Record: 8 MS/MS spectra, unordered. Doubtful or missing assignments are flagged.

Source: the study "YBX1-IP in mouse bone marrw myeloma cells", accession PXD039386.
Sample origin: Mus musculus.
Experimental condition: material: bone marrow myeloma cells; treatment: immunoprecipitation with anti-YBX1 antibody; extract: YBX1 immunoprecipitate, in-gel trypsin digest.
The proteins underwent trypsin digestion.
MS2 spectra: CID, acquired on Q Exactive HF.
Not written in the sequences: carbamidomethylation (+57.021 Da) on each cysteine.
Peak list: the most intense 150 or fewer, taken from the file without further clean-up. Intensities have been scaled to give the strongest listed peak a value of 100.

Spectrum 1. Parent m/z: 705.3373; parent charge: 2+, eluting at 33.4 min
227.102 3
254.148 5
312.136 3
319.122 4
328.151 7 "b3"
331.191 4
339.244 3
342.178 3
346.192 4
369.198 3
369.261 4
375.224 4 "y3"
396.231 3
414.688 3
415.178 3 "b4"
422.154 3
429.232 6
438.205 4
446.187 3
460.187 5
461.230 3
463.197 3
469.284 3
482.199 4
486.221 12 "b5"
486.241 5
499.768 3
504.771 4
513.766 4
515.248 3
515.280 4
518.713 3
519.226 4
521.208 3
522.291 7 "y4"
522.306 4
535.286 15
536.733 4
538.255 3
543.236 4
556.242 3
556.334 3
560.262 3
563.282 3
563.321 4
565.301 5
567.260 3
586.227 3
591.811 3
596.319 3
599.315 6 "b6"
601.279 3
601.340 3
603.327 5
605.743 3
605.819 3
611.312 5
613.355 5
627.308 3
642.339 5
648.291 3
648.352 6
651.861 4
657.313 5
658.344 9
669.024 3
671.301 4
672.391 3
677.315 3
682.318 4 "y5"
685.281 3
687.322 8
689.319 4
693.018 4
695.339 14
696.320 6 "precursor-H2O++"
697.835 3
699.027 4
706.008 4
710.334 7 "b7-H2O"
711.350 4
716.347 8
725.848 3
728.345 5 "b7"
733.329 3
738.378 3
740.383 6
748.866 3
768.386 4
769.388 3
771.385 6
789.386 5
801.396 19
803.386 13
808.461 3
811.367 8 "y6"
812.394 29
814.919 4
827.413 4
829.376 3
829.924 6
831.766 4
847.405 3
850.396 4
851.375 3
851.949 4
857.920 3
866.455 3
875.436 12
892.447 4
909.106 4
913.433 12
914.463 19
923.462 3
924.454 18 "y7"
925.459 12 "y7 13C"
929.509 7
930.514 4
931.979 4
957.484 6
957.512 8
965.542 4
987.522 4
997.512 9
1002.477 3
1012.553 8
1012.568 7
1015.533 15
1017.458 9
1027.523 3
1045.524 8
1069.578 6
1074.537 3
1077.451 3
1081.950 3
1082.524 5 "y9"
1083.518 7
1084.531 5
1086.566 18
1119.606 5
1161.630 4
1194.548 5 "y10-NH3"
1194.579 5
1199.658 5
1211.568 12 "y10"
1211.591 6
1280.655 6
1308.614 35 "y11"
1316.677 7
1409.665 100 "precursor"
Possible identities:
  TPESALECFLDK - 99%

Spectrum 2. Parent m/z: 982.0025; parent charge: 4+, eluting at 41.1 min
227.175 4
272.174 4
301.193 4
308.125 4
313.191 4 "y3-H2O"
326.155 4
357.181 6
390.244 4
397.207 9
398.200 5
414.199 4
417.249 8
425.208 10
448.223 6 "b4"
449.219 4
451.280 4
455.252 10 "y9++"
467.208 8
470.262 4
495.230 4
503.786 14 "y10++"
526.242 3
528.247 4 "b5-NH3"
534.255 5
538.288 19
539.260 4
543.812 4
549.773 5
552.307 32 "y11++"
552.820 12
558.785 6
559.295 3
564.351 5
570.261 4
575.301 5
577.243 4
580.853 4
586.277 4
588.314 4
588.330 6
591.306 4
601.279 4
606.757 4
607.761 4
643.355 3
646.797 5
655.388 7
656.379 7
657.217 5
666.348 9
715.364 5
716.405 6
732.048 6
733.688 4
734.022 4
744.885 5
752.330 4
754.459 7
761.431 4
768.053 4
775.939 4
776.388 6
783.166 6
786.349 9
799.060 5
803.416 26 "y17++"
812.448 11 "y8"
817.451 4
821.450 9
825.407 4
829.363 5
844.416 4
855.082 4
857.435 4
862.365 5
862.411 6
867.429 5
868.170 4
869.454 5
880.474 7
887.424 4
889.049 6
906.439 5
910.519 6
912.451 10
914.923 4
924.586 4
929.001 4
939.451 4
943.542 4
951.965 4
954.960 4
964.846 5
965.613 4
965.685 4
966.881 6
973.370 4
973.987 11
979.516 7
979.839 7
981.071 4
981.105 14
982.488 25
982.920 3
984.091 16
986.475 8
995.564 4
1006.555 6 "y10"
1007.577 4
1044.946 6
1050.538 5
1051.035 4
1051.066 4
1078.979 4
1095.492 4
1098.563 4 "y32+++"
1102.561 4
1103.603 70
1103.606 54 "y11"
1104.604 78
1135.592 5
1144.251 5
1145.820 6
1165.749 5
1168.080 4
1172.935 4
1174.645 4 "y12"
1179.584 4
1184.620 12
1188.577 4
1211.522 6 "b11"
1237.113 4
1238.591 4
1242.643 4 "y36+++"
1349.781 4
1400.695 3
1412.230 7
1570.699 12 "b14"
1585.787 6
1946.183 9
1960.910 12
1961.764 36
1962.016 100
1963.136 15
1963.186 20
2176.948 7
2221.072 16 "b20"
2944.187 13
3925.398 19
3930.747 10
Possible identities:
  QAFTPSSTMMEVFLQEKPPAVATSTAAPPPPSSPLPSK - 85%
  something unlisted - 15%

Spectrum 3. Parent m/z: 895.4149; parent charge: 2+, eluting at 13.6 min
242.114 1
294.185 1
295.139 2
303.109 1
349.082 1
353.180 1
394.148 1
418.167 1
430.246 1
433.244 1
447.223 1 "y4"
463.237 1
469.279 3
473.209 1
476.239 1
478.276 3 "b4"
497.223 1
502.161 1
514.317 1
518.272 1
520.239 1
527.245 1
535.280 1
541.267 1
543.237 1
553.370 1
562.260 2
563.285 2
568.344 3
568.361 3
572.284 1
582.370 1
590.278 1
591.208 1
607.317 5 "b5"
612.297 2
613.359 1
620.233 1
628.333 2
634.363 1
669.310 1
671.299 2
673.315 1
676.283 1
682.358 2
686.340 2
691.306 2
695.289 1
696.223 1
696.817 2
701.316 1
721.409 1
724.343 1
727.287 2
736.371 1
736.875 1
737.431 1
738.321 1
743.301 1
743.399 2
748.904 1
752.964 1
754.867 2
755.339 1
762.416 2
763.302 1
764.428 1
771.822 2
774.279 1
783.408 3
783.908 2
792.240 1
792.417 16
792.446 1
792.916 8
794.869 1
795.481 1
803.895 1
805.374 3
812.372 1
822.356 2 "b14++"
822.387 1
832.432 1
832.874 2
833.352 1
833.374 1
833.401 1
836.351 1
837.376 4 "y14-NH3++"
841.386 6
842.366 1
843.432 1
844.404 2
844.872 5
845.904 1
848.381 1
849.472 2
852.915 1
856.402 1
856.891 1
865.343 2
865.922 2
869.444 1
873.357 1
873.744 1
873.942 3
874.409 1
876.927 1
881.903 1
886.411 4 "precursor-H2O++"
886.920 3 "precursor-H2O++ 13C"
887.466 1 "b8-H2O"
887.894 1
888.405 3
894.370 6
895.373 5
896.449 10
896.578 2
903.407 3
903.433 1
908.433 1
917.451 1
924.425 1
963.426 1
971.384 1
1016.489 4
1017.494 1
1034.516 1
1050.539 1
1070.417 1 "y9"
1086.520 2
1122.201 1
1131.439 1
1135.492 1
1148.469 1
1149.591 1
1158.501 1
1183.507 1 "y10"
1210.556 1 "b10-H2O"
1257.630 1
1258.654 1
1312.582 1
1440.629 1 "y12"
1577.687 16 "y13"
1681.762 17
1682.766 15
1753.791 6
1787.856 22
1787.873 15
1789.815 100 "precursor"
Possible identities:
  VLHQELQGCYDNADK - 90%

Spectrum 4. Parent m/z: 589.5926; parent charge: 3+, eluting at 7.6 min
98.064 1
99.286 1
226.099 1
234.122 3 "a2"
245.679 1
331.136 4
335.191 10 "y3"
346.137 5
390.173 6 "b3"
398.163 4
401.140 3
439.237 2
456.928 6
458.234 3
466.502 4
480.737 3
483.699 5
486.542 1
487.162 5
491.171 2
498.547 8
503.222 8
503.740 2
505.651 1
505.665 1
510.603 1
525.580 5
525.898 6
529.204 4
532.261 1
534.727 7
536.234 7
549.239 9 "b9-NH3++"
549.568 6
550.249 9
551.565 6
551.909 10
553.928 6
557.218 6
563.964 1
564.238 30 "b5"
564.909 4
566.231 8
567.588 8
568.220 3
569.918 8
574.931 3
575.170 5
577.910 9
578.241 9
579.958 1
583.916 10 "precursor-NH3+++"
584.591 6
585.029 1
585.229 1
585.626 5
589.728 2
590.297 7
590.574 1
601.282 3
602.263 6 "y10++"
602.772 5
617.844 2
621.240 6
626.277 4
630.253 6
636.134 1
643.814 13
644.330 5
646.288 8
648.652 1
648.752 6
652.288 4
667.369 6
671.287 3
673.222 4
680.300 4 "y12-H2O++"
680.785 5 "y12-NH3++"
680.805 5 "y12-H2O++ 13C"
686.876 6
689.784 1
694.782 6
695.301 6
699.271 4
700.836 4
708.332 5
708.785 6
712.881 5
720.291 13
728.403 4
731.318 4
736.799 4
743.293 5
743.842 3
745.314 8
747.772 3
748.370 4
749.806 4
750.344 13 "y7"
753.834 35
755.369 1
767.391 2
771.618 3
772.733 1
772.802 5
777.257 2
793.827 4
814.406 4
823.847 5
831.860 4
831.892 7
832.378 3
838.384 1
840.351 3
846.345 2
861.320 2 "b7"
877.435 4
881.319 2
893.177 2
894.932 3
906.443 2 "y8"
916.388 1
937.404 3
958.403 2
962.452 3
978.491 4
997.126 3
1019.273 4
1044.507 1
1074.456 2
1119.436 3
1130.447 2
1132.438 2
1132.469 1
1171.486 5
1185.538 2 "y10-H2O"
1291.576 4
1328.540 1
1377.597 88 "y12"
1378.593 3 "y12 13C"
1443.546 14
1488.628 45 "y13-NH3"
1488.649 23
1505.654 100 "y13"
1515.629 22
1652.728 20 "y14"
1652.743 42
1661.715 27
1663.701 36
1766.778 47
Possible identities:
  NFQSSCHRPTCGSTK - 90%

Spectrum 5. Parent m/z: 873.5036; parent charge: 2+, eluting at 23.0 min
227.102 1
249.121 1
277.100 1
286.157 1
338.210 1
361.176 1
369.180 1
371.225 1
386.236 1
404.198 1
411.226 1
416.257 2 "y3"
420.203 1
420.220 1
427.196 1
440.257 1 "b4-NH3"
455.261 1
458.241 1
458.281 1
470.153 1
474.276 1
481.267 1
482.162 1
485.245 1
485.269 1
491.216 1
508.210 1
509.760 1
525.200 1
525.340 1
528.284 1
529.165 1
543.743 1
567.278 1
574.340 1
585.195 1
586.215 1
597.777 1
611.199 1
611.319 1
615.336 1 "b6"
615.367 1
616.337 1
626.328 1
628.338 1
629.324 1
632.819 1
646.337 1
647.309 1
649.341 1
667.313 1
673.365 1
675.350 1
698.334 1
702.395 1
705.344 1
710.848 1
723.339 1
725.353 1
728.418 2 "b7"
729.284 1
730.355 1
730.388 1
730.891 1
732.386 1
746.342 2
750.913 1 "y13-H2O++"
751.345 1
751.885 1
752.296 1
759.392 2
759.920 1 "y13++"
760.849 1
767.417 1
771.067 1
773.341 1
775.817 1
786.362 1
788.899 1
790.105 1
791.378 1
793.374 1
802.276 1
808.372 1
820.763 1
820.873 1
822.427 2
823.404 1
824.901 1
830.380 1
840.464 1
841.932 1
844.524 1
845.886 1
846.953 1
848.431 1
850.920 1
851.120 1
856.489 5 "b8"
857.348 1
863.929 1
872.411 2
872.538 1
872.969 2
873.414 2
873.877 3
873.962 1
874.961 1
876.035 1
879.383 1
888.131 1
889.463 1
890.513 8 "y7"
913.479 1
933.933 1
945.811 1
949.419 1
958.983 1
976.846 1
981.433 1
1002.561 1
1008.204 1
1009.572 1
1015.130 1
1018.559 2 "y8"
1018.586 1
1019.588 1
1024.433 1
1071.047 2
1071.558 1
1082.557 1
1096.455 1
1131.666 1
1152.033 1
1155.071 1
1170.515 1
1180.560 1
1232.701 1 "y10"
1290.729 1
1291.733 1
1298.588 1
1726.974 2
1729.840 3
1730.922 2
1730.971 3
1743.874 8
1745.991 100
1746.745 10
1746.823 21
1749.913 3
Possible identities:
  KVTQGTLQPTLYQIR - 60%
  something unlisted - 40%

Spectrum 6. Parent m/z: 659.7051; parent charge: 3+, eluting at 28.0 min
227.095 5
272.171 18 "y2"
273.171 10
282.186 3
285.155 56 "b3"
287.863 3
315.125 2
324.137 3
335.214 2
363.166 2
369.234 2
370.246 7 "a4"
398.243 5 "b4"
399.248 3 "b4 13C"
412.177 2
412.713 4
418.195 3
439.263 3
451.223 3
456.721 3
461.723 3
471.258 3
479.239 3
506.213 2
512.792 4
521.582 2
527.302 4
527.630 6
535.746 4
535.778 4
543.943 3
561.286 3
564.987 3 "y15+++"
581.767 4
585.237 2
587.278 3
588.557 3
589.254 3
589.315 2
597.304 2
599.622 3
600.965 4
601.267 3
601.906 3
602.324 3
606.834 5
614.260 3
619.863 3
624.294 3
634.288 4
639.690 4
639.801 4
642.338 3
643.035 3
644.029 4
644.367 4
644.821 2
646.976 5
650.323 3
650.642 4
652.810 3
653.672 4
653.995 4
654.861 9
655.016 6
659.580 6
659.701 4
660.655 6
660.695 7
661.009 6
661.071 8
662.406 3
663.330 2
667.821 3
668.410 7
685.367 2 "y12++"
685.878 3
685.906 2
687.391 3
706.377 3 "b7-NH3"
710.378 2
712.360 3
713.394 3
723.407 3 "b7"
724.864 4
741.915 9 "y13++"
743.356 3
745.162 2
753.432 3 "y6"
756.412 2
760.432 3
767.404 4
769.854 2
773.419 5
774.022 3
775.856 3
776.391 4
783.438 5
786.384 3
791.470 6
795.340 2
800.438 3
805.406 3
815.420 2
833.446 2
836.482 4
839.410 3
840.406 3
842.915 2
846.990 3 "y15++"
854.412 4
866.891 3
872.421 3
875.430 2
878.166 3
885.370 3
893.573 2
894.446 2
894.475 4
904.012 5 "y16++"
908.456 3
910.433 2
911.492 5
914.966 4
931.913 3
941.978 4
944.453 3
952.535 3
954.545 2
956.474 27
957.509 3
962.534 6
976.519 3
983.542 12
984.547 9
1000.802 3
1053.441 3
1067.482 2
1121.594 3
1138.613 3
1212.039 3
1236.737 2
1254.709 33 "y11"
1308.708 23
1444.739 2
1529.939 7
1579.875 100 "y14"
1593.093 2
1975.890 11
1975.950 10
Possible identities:
  AVNIPLDPLPGHPLRDPR - 90%

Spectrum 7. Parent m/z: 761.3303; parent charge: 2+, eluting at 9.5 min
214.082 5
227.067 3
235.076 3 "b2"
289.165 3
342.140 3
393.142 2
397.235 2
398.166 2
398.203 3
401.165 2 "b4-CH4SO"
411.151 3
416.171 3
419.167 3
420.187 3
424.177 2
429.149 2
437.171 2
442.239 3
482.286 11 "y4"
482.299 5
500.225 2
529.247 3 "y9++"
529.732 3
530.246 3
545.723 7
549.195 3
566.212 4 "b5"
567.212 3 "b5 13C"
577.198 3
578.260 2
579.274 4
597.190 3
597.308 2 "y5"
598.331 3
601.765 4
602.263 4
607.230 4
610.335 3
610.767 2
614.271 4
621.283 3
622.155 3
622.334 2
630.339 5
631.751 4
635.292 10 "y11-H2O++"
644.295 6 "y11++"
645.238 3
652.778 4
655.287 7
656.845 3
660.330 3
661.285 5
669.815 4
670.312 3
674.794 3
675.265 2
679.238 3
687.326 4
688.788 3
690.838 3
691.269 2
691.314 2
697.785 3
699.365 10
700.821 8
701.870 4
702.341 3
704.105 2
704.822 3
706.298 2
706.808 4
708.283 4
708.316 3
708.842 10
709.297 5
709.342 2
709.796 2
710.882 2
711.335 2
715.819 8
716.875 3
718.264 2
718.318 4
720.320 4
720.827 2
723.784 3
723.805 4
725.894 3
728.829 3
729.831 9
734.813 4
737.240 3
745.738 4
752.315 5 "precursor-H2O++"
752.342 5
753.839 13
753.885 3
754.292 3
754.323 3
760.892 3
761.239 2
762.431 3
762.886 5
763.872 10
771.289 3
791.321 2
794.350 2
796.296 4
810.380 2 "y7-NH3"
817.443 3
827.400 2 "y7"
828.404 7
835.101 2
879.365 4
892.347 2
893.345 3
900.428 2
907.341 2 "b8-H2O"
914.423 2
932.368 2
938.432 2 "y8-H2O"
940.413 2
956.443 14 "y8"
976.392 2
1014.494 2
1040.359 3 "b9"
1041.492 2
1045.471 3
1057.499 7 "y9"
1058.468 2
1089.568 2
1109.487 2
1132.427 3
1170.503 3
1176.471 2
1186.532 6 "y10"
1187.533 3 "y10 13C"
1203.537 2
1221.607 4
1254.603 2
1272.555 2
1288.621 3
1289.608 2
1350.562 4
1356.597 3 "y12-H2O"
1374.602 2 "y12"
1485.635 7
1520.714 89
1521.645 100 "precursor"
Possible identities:
  M(+15.99)STETEETDGHLR - 90%

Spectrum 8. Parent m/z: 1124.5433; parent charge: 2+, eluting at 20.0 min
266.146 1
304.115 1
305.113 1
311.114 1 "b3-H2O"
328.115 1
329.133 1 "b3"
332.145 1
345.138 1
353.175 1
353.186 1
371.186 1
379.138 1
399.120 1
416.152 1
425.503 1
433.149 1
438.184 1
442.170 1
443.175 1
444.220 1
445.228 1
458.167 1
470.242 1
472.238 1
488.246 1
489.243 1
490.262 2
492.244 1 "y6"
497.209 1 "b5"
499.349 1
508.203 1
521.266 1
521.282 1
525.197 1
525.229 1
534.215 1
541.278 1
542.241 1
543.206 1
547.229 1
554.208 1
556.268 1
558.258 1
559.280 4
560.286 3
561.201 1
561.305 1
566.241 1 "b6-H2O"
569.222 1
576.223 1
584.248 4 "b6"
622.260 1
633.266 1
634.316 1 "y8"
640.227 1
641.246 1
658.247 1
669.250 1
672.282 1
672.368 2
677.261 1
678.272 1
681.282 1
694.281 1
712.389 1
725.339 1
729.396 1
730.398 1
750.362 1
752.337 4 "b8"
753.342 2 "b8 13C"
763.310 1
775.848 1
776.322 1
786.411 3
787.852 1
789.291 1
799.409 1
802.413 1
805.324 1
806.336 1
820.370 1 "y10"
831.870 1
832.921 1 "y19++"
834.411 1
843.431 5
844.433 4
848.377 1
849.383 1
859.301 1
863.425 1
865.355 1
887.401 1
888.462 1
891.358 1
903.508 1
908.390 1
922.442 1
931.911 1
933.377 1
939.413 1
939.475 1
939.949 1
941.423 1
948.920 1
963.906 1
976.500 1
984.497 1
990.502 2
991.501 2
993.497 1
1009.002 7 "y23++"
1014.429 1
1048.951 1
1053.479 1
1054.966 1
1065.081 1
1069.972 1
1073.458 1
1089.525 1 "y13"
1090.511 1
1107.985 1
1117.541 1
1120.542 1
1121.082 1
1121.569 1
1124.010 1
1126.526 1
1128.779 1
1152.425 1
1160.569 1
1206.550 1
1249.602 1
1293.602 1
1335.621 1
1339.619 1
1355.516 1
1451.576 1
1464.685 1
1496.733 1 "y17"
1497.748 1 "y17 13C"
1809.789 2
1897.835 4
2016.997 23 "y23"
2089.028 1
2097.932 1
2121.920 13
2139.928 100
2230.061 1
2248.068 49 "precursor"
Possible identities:
  CAPPASPAPPVNPATADAAGSGSGK - 60%
  something unlisted - 40%